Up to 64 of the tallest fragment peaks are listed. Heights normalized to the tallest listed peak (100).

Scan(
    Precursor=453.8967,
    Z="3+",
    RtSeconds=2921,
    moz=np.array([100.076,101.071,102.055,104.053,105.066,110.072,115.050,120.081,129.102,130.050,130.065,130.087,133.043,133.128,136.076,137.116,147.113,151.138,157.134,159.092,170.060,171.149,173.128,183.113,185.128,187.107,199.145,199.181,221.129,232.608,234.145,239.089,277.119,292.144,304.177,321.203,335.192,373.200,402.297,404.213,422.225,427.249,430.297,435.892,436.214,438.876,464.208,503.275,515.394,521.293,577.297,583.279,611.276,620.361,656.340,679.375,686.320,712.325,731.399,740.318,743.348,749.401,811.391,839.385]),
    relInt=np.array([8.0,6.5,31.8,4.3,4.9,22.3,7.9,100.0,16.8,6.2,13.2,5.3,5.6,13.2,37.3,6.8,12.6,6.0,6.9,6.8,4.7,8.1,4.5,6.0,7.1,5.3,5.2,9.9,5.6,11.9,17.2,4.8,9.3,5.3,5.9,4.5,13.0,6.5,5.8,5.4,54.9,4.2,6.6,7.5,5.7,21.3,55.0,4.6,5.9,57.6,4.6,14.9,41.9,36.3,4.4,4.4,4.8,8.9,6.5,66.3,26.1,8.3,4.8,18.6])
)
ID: RFC[+57.0215]FEVVSTSK (0.99)
Molecular formula: C60H94N16O18S | Matched intensity: 67% | Backbone bonds with an ion: 9 of 10 | From protein: Arf-GAP with coiled-coil, ANK repeat and PH domain-containing protein 1 (ACAP1, Q15027) | Protein positions: 326-336 | Stretches of unproven order: R1-F2
Ions assigned: 102.055 (imm. E) | 120.081 (imm. F) | 129.102 (y1-18) | 130.087 (y1-17) | 133.043 (imm. C(cam)) | 147.113 (y1) | 171.149 (int. VV-28) | 187.107 (int. VS) | 199.145 (int. VV) | 232.608 (b3^2+) | 234.145 (y2) | 277.119 (int. FE) | 304.177 (b2) | 335.192 (y3) | 404.213 (y4-18) | 422.225 (y4) | 436.214 (a3) | 464.208 (b3) | 521.293 (y5) | 583.279 (a4) | 611.276 (b4) | 620.361 (y6) | 712.325 (a5) | 731.399 (y7-18) | 740.318 (b5) | 749.401 (y7) | 811.391 (a6) | 839.385 (b6)

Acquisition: The origin of the sample is Homo sapiens. Conditions of this sample: strain: Jurkat; extract: K-GG peptide immunoprecipitation; method: SILAC triple labelling (light/medium/heavy), basic reversed-phase fractionation; fraction: basic reversed-phase fraction 3. The peptides result from digestion with trypsin. The method of fragmentation was HCD.